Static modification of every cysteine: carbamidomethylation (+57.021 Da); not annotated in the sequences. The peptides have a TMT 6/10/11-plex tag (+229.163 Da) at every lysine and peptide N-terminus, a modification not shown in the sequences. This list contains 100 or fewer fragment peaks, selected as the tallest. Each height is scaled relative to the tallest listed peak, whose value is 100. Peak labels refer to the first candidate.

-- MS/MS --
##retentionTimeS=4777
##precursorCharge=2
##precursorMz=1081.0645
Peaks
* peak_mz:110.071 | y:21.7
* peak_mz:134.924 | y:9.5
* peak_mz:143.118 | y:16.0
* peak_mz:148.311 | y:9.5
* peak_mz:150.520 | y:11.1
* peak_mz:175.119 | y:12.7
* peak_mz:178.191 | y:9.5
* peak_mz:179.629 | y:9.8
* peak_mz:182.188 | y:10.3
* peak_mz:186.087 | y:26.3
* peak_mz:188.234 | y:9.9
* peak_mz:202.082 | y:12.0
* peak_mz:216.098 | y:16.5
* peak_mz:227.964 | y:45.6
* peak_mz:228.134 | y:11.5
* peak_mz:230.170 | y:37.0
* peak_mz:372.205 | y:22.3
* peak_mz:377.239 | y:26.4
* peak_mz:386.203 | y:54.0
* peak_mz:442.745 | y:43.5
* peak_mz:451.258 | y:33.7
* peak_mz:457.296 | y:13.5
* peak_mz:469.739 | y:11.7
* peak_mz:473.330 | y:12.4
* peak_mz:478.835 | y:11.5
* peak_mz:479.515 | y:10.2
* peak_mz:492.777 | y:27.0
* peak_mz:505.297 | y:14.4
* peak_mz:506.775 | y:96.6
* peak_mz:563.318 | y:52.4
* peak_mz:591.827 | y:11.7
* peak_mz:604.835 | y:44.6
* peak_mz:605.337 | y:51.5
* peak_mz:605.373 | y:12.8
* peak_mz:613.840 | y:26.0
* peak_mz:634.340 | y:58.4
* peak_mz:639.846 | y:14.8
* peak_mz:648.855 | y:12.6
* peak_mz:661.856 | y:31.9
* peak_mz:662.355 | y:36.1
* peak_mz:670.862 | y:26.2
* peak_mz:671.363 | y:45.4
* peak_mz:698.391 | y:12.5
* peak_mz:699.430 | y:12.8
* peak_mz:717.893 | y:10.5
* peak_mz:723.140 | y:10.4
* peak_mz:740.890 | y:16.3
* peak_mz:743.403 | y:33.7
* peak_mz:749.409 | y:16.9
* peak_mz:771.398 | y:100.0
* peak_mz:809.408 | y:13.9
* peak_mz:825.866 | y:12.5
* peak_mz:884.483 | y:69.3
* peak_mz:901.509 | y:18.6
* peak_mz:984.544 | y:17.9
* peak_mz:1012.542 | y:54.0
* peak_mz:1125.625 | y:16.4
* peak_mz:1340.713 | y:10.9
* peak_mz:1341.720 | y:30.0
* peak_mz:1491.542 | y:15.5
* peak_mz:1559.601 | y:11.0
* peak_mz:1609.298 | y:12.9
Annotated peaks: 377.24 b1 +F, 505.30 b2 +Q, 634.34 b3 +E, 771.40 b4 +H, 884.48 b5 +L, 1012.54 b6 +Q, 1125.63 b7 +L, 613.84 b8^2 +T, 1340.71 b9 +N, 670.86 b9^2, 604.84 b8-H2O^2, 661.86 b9-H2O^2, 743.40 a4, 984.54 a6, 110.07 immonium H, 230.17 cleaved tag, 605.34 b8-H2O^2 iso1, 662.36 b9-H2O^2 iso1
Top candidate: FQEHLQLTNVGINANSF
How sure: very strong, 99%
Mods: only the fixed ones | Theoretical neutral mass: 2160.1167 Da | Explained intensity: 43% | Backbone bonds with an ion: 9 of 16 | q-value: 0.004 | Source protein: Clathrin heavy chain (Chc, P29742) | Protein's organism: Drosophila melanogaster | Measured neutral mass: 2160.114 Da | Order not fixed by the main ion series: V10-F17

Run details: The material is from Drosophila melanogaster. Experimental condition: material: embryos; time: 18-24 h after egg laying; extract: anti-HA immunoprecipitation; mixed conditions: BRWD3-HA IP and Oregon-R control IP, 3 replicates each. Proteolysis: trypsin. Instrument: Orbitrap Fusion, HCD.